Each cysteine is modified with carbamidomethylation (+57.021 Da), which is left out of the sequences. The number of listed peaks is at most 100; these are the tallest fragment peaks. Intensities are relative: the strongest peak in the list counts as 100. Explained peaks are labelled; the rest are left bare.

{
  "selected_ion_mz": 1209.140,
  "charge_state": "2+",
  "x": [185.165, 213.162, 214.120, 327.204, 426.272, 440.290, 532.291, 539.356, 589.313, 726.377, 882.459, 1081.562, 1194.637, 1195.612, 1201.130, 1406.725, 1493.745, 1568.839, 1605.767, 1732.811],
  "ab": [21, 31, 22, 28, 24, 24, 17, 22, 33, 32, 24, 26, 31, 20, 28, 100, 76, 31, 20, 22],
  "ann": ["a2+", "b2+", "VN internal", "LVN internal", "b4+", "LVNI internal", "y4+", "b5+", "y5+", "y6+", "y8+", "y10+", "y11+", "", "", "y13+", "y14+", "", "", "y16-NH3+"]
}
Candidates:
* VLVNIEQQSPDIAQGVHGHFTK [0.99]
Formula: C107H169N31O33
Monoisotopic mass: 2416.2499 Da
Share of listed intensity explained: 84%
Residues the ladder does not order: V1-L2, V3-N4, E6-Q8, P10-D11, A13-Q14, G15-V16, H19-K22

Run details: Organism of origin: Arabidopsis thaliana. Sample details: strain: Col-0; genotype: wild type; material: seedlings (cotyledons); treatment: lincomycin; time: 6 days after sowing; extract: soluble protein fraction. Proteolysis was carried out with trypsin. Measurements were performed with Q Exactive as the instrument.